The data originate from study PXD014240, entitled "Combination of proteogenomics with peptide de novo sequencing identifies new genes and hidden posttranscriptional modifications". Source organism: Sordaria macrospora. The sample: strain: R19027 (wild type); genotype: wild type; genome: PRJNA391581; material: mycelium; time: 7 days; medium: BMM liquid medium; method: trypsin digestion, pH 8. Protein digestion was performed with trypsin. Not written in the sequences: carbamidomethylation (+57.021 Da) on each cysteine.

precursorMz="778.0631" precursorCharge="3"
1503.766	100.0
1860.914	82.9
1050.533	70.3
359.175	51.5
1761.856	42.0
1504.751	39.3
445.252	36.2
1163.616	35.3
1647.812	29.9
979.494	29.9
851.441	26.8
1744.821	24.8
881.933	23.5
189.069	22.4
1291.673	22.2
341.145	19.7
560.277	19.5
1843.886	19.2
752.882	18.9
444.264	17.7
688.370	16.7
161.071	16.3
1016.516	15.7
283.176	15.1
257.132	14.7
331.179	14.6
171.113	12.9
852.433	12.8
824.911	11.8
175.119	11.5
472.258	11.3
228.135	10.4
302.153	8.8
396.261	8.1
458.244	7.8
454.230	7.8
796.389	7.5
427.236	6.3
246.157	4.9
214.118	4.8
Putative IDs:
* GMIGIVNGSPDQLAQYKDQAAR (very strong, 99%)
Formula: C99H162N30O33S
Precursor mass error: +1.4 ppm
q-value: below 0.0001
Precursor neutral mass: 2331.167 Da
Fragment annotation:
161.071: a2
171.113: internal IG
175.119: y1
189.069: b2
214.118: internal VN
246.157: y2
302.153: b3
331.179: a4
341.145: internal PDQ
359.175: b4
444.264: a5
445.252: y4
454.230: internal PDQL
472.258: b5
560.277: y5
688.370: y6
851.441: y7
979.494: y8
1050.533: y9
1163.616: y10
1291.673: y11
1503.766: y13
1647.812: y15
1744.821: y16-NH3
1761.856: y16
1843.886: y17-NH3
1860.914: y17